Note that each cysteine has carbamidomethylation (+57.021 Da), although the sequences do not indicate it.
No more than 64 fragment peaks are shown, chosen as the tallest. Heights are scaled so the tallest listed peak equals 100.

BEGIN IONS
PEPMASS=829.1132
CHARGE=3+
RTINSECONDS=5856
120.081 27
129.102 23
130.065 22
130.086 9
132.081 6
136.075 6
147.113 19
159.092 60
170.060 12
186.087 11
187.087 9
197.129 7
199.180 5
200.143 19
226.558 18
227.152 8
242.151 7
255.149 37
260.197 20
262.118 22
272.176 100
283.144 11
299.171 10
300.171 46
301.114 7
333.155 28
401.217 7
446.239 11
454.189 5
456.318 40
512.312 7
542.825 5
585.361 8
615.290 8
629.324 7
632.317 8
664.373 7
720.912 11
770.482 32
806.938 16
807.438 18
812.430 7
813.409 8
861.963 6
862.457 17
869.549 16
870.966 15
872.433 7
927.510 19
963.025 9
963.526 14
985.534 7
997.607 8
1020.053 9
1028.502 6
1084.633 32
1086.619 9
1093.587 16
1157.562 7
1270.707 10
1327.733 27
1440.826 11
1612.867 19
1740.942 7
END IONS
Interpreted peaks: a2 = 272.176, imm. W = 159.092, b2 = 300.171, y4 = 456.318, y7 = 770.482, y10 = 1084.633, internal FNA = 333.155, imm. F = 120.081, y12 = 1327.733, y1-H2O = 129.102, internal FN = 262.118, y2 = 260.197, y1 = 147.113, y17++ = 927.510, y15 = 1612.867, y15++ iso1 = 807.438, y16-NH3++ = 862.457, y20++ = 1093.587, y15++ = 806.938, y8 = 869.549, y16++ = 870.966, y18++ iso1 = 963.526, y13 = 1440.826, y13++ = 720.912, internal LFNA = 446.239, internal NA = 186.087, internal NAL = 299.171, y11 = 1270.707, y1-NH3 = 130.086, y19++ = 1020.053, y18++ = 963.025, y5 = 585.361, b5 = 632.317, b5-NH3 = 615.290, y9 = 997.607, internal QGD = 301.114, y16 = 1740.942, y12++ = 664.373, internal LQ = 242.151, internal PV = 197.129, y16-H2O++ = 861.963, y10++ = 542.825
Match: WLFNALQGDLGWSQVGKEPVLK
Posterior probability: 99%
Competing matches: none
Mods: none; Bond coverage: 17 of 21; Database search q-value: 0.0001; Protein: ABC-type dipeptide/oligopeptide/nickel transport system, permease component (Ferpe_0613, H9UB50); Species: Fervidobacterium pennivorans; Residues the ladder does not order: W1-L2, G8-D9, G16-K17, P19-V20

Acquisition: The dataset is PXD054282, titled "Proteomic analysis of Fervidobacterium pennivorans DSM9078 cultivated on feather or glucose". This one is from Fervidobacterium pennivorans DSM 9078. Recorded for this sample: strain: DSM 9078; genome: CP003260. Proteins were subjected to digestion with trypsin. Note that the instrument was Orbitrap Exploris 480.